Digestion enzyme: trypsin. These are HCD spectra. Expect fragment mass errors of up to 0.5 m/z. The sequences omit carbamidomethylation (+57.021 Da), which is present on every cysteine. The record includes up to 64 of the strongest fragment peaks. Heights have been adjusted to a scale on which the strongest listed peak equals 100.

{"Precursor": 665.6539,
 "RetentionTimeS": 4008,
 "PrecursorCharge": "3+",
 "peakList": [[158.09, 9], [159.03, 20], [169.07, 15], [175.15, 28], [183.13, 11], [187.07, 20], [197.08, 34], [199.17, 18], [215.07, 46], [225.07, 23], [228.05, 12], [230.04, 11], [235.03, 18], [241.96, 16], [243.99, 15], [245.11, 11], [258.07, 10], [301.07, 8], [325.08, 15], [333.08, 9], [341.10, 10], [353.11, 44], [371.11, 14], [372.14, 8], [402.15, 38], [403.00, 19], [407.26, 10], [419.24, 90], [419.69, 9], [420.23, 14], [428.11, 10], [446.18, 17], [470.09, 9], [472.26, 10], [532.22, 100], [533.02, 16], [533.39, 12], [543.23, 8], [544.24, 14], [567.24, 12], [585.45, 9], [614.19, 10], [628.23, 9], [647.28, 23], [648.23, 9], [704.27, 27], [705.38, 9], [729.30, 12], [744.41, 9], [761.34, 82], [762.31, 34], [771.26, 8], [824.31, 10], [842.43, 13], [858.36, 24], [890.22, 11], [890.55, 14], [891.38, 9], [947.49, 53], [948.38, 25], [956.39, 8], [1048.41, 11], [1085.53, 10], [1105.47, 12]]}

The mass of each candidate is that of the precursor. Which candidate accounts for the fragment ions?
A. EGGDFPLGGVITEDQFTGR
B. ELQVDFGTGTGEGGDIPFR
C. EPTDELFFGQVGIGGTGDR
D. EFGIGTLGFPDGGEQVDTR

Candidate B: ELQVDFGTGTGEGGDIPFR.

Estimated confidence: 99%
Ions assigned: {"158.09": "y1-NH3", "175.15": "y1", "215.07": "a2", "225.07": "b2-H2O", "353.11": "b3-H2O or y6^2+", "371.11": "b3", "402.15": "y3-NH3", "419.24": "y3", "470.09": "b4", "532.22": "y4", "544.24": "b11-H2O^2+ or y11-H2O^2+", "567.24": "b5-H2O", "585.45": "b5", "647.28": "y5", "648.23": "y5 isotope", "704.27": "y6", "705.38": "y6 isotope", "744.41": "y7-NH3", "761.34": "y7", "762.31": "y7 isotope", "771.26": "b7-H2O", "890.22": "y8 or b8", "947.49": "y9 or b9", "1048.41": "y10 or b10", "1105.47": "y11 or b11"}